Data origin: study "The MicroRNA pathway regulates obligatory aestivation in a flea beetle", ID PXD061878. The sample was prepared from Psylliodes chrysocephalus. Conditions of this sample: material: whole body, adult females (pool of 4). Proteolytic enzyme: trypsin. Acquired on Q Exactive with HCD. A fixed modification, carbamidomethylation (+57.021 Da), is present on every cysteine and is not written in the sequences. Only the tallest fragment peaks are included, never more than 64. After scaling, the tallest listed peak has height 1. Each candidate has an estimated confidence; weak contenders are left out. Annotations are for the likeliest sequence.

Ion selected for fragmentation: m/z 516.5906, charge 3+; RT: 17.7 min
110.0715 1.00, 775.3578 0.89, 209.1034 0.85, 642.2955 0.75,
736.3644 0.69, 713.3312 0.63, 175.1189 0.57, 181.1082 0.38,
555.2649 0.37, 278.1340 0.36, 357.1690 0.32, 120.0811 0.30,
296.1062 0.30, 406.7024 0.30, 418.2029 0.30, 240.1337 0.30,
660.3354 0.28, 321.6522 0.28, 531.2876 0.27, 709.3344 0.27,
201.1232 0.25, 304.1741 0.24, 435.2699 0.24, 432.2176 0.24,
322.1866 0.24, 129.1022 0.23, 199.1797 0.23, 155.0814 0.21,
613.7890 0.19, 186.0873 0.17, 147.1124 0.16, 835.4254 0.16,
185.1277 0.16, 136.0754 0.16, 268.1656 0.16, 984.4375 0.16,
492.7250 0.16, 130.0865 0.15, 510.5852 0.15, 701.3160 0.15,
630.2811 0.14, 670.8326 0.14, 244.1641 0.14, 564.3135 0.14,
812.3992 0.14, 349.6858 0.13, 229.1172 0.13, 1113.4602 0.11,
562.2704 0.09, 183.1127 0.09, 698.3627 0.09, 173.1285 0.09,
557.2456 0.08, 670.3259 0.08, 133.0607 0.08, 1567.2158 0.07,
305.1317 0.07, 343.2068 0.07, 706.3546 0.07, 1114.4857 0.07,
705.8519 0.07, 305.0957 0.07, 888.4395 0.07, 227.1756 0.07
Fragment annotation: y1 +R = 175.1189; y3 +QD = 418.2029; y4 +H = 555.2649; y4^2 = 278.1340; y5 +S = 642.2955; y5^2 = 321.6522; y6 +A = 713.3312; y6^2 = 357.1690; y7 +V = 812.3992; y7^2 = 406.7024; y9 +GD = 984.4375; y9^2 = 492.7250; y10^2 +E = 557.2456; y11^2 +L = 613.7890; y12^2 +L = 670.3259; y13^2 +A = 705.8519; b2 +HA = 209.1034; b3 +L = 322.1866; b4 +L = 435.2699; b5 +E = 564.3135; b7 +GD = 736.3644; b8 +V = 835.4254; b3-H2O = 304.1741; a2 = 181.1082; parent-H2O^3 = 510.5852; internal AL = 185.1277; internal LL-CO = 199.1797; internal LL = 227.1756; imm. H = 110.0715; y13^2 13C = 706.3546
Best match: HALLEGDVASHQDR
Confidence in the match: 0.99
Formula: C64H102N22O23
Mass error: +0.7 ppm
Intensity explained: 60%
Cleavages seen: 11 of 13
Species: Psylliodes chrysocephalus
Neutral mass: 1546.750 Da